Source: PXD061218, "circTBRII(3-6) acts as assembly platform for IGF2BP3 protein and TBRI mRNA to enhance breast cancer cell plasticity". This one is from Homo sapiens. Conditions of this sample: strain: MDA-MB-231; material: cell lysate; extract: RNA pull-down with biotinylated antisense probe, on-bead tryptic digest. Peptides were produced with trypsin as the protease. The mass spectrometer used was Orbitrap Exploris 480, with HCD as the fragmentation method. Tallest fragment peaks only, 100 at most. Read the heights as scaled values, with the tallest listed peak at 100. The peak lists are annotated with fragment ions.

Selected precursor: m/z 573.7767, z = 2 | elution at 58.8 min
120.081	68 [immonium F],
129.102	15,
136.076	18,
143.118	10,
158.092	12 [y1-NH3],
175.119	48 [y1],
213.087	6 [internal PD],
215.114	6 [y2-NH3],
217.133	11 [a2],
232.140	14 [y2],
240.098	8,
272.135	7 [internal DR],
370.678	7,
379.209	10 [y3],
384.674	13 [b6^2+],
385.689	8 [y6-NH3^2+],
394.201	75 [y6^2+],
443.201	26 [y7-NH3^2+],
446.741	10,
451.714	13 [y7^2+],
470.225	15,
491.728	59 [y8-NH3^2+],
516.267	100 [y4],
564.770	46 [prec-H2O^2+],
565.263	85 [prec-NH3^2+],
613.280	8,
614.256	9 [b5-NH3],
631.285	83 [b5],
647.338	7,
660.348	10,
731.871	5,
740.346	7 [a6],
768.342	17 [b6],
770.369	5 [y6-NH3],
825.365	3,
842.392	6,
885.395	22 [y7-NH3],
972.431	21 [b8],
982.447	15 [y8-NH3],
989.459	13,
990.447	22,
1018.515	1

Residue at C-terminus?
R = arginine.

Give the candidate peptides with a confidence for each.
FPDRDHFGR
Assignment confidence: very high, 99%

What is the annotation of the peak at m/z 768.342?
The ion at m/z 768.342 is b6, corresponding to the first 6 residues (FPDRDH), charge 1+.

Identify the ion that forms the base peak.
For m/z 516.267, the assignment is y4: the last 4 residues (HFGR), charge 1+.

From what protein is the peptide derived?
Methylcrotonoyl-CoA carboxylase beta chain, mitochondrial (MCCC2, Q9HCC0), residues 185 to 193.